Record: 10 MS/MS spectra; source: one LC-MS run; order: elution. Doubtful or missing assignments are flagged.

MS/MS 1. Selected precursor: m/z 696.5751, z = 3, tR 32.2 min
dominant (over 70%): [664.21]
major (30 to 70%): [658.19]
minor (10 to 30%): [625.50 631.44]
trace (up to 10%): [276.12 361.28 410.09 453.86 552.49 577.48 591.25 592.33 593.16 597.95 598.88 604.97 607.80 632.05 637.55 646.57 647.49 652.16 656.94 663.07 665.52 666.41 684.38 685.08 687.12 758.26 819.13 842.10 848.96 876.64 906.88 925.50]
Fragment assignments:
906.88  b14 2+
593.16  b5-H3PO4
664.21  parent-H3PO4 3+
Proposed peptides: {"THS(+79.97)REQSS(+79.97)QES(+79.97)GEETR": "30%", "THS(+79.97)REQS(+79.97)SQES(+79.97)GEETR": "25%", "THS(+79.97)REQS(+79.97)S(+79.97)QESGEETR": "10%", "T(+79.97)HSREQSS(+79.97)QES(+79.97)GEETR": "5%"}
The fragments leave the site open.

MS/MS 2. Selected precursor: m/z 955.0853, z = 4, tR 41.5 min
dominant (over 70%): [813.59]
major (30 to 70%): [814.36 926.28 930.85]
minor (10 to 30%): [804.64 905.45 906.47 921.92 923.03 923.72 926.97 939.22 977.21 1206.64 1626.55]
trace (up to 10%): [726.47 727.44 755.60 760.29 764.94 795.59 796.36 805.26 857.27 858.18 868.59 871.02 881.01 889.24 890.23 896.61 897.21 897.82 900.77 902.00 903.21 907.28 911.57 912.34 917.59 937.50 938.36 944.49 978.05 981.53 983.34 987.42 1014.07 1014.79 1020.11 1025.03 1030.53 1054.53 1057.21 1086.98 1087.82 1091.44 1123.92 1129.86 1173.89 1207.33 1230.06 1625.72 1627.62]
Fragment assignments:
1230.06  y22 2+
902.00  y24 3+ +ED
977.21  y26 3+ +PE
1086.98  y29 3+ +AEE
1129.86  y30 3+ +E
1206.64  y32 3+ +TE
760.29  b7
889.24  b8 +E
923.72  b17 2+
930.85  parent-H3PO4 4+
Proposed peptides: {"AETEEAEEPEEDGEDNAS(+79.97)GSASKHS(+79.97)PTEDDES(+79.97)AK": "20%", "AETEEAEEPEEDGEDNASGS(+79.97)ASKHS(+79.97)PTEDDES(+79.97)AK": "5%", "AETEEAEEPEEDGEDNAS(+79.97)GSAS(+79.97)KHSPTEDDES(+79.97)AK": "5%", "AETEEAEEPEEDGEDNAS(+79.97)GS(+79.97)ASKHSPTEDDES(+79.97)AK": "5%"}
The fragments leave the site open.

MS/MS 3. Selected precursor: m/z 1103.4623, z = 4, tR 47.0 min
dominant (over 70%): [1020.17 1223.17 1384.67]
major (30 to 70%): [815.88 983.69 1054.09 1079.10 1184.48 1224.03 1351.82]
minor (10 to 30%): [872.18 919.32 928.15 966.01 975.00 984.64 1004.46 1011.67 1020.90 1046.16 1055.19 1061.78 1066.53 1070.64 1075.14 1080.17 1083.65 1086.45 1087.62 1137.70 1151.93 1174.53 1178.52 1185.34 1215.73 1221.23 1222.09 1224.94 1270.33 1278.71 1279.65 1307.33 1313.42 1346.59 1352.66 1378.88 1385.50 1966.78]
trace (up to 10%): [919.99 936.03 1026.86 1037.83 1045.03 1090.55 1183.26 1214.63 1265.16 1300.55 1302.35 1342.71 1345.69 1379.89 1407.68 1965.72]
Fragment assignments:
1083.65  y10
936.03  y17 2+
1020.17  y19 2+ +PA
1174.53  y21 2+ +QT(+79.97)
1223.17  y22 2+ +P
815.88  y22 3+
1184.48  y31 3+
1384.67  y36 3+
919.32  b15 2+
1965.72  b16 +Q
983.69  b16 2+
1137.70  b19-H3PO4 2+
1270.33  y33 3+ or b21 2+
1079.10  parent-H3PO4 4+
1966.78  b16 isotope
Proposed peptides: {"MQVDQEEPHTEEQQQQPQT(+79.97)PAENKAESEEM(+15.99)ETSQAGSK as its M+1 isotope": "70%"}

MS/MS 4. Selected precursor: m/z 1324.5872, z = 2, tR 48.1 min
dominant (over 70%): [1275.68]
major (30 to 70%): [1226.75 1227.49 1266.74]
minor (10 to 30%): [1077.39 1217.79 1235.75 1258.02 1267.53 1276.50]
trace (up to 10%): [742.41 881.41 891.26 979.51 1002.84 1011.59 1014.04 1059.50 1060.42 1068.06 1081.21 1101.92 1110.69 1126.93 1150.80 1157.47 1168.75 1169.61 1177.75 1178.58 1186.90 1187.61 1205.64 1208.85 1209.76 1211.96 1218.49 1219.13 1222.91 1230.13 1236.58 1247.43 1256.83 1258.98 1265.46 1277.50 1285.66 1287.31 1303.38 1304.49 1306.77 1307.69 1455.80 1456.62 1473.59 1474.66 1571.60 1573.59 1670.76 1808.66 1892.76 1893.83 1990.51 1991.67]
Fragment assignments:
742.41  y7
1077.39  y10 +PAS(+79.97)
1893.83  y17
1266.74  y23 2+
1303.38  b12
1247.43  y12-H3PO4
1456.62  y13-NH3
1892.76  y18-H3PO4
1217.79  y23-H3PO4 2+
1258.02  y23-H2O 2+
881.41  b9-H3PO4
1157.47  b11-H2O
1205.64  b12-H3PO4
1808.66  b17-H3PO4
1110.69  b21-H3PO4 2+
1275.68  parent-H3PO4 2+
1304.49  b12 isotope
Proposed peptides: {"DIATEKPGS(+79.97)PVKST(+79.97)PAS(+79.97)PVQSPSK": "30%", "DIATEKPGS(+79.97)PVKSTPAS(+79.97)PVQS(+79.97)PSK": "25%", "DIATEKPGS(+79.97)PVKS(+79.97)TPAS(+79.97)PVQSPSK": "20%"}
The fragments leave the site open.

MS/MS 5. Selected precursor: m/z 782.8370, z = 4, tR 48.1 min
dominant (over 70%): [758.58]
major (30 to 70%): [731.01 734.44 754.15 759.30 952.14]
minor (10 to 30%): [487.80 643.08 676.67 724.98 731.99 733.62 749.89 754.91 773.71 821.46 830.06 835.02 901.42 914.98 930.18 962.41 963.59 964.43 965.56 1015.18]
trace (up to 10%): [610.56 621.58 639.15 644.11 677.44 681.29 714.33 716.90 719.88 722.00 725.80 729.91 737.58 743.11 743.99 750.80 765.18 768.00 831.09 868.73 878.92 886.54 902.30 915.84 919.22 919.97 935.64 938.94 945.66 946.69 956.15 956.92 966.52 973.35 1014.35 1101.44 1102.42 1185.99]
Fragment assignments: no assignments
Proposed peptides: no peptide assigned

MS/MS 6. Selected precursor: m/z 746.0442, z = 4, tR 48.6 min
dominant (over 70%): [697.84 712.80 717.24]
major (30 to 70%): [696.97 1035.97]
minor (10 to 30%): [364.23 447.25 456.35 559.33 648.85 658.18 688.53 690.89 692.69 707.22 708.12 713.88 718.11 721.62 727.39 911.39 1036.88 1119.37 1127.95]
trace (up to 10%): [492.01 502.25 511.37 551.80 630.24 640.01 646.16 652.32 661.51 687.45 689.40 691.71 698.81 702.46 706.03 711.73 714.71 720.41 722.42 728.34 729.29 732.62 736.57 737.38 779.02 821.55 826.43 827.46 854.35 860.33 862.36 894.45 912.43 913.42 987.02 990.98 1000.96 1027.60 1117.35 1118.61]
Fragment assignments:
502.25  y4
727.39  y6 +PQ
364.23  y6 2+
911.39  y8 +PS
456.35  y8 2+
646.16  b6
862.36  b8 +SE
1035.97  b18 2+
1127.95  b20 2+ +PS
860.33  b23 3+ +PQV
894.45  y8-NH3
987.02  b18-H3PO4 2+
690.89  b18 3+ or b19-H3PO4 3+
721.62  parent-H3PO4 4+
728.34  y6 isotope
912.43  y8 isotope
Proposed peptides: {"SRDESASETS(+79.97)T(+79.97)PSEHS(+79.97)AAPSPQVEVR": "10%", "SRDESASETST(+79.97)PS(+79.97)EHS(+79.97)AAPSPQVEVR": "10%", "SRDESASET(+79.97)ST(+79.97)PSEHS(+79.97)AAPSPQVEVR": "5%", "SRDESASETS(+79.97)T(+79.97)PS(+79.97)EHSAAPSPQVEVR": "5%"}
The fragments leave the site open.

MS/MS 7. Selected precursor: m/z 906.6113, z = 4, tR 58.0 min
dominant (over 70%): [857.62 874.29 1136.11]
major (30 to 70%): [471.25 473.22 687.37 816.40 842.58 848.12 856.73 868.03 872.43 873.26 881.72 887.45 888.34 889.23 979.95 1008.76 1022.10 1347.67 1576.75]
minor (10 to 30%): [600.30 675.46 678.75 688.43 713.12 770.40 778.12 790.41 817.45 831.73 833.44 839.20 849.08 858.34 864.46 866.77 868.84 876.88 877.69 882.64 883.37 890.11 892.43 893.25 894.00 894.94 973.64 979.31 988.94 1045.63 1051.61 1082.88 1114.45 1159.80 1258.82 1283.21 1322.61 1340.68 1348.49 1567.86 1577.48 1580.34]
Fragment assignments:
471.25  y5
600.30  y6 +E
687.37  y7 +S
816.40  y8 +E
973.64  y17 2+
1022.10  y18 2+ +P
1580.34  b13
1283.21  b21 2+
1347.67  b22 2+ +E
1576.75  b26 2+
873.26  b8-H3PO4
881.72  parent-H3PO4 4+
688.43  y7 isotope
817.45  y8 isotope
Proposed peptides: {"EADEEDS(+79.97)DEETSYPERSEQEEELESEPGVAK as its M+1 isotope": "30%", "EADEEDSDEETS(+79.97)YPERSEQEEELESEPGVAK as its M+1 isotope": "25%", "EADEEDSDEET(+79.97)SYPERSEQEEELESEPGVAK as its M+1 isotope": "20%", "EADEEDSDEETSY(+79.97)PERSEQEEELESEPGVAK as its M+1 isotope": "15%"}
The fragments leave the site open.

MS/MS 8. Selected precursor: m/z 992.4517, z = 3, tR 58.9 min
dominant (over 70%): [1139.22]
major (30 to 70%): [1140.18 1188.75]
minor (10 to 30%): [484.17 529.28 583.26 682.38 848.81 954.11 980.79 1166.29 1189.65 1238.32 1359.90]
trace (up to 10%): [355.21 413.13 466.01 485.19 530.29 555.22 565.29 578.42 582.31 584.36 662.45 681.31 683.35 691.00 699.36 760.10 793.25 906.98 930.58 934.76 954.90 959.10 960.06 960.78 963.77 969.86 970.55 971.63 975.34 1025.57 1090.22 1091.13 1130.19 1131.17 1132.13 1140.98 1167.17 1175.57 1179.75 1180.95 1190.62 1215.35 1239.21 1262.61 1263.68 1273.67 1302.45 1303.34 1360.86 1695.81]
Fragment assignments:
930.58  y8
578.42  y10 2+ +PQ
662.45  y12 2+ +PA
691.00  y13 2+ +G
1695.81  y16 +GEE
848.81  y16 2+
969.86  y19 2+ +AGD
1139.22  y22 2+ +PLQ
1188.75  y23 2+ +V
1238.32  y24 2+ +V
1273.67  y25 2+ +A
1302.45  y26 2+ +G
1359.90  y27 2+ +N(+0.98)
699.36  b7
529.28  y10-H3PO4 2+
1090.22  y22-H3PO4 2+
355.21  b3-H2O
413.13  b4-NH3
484.17  b5-NH3
582.31  b6-H2O
681.31  b7-H2O
682.38  b7-NH3
1262.61  b13-H2O
583.26  b6-NH3 or b12 2+
485.19  b5-NH3 isotope
683.35  b7-NH3 isotope
Proposed peptides: {"QEN(+0.98)GAVVPLQAGDGEEGPAPQPHSPPST(+79.97)K": "90%"}

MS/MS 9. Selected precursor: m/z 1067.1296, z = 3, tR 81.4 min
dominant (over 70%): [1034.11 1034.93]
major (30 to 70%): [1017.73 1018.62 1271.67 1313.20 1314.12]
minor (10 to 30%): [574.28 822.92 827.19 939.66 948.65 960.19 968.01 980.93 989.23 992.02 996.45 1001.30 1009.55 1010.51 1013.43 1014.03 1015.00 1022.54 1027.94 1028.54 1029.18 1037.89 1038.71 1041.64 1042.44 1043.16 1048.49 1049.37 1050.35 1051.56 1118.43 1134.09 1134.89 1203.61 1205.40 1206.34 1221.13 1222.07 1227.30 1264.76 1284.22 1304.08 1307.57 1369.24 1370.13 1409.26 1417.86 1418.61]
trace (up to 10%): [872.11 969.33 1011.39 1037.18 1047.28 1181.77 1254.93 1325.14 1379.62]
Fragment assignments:
1118.43  y10
1205.40  y11 +S
1001.30  y18 2+
1221.13  y22 2+
1264.76  y23 2+ +S
1313.20  y24 2+ +P
574.28  b5
948.65  b18-H3PO4 2+
992.02  b19-H3PO4 2+
1034.11  parent-H3PO4 3+
1206.34  y11 isotope
Proposed peptides: {"YTVPLPSPVQDSENLS(+79.97)GESGSFYEGTDDK as its M+1 isotope": "40%", "YTVPLPS(+79.97)PVQDSENLSGESGSFYEGTDDK as its M+1 isotope": "20%", "YTVPLPSPVQDS(+79.97)ENLSGESGSFYEGTDDK as its M+1 isotope": "15%"}
The fragments leave the site open.

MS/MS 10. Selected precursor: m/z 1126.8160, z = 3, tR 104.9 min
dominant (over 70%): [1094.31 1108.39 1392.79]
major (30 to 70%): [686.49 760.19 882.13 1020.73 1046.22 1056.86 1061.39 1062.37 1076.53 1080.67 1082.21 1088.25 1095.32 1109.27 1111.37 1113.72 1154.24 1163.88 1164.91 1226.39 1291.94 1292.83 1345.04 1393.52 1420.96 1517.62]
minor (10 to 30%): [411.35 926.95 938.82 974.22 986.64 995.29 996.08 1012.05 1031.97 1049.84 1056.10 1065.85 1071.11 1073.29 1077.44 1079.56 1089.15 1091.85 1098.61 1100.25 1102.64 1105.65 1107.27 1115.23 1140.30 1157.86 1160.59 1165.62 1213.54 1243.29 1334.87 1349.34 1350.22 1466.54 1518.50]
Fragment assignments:
411.35  y3 +S(+79.97)PK
686.49  y12 2+
882.13  y15 2+ +DEF
938.82  y16 2+ +I
1164.91  y20 2+
1291.94  y22 2+ +SS(+79.97)
1349.34  y23 2+ +D
1392.79  y24 2+ +S
1466.54  y25 2+ +F
1226.39  b21 2+
1107.27  y19-H2O 2+
995.29  y17 2+ or b17-H2O 2+
1094.31  parent-H3PO4 3+
Proposed peptides: {"ESETFSDSS(+79.97)PIEIIDEFPTFVSAKDDS(+79.97)PK as its M+1 isotope": "45%", "ESETFSDS(+79.97)SPIEIIDEFPTFVSAKDDS(+79.97)PK as its M+1 isotope": "10%", "ESETFSDSS(+79.97)PIEIIDEFPTFVS(+79.97)AKDDSPK as its M+1 isotope": "10%", "ESETFS(+79.97)DSSPIEIIDEFPTFVSAKDDS(+79.97)PK as its M+1 isotope": "5%"}
The fragments leave the site open.

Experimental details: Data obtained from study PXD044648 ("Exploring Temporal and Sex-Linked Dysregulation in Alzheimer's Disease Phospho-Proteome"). Sample origin: Mus musculus. Sample conditions: material: hippocampus; time: 9 months of age; extract: TiO2-enriched phosphopeptides. The peptides result from digestion with trypsin. Instrument = LTQ Orbitrap Elite; fragmentation = CID. Expect fragment mass errors of up to 0.5 m/z.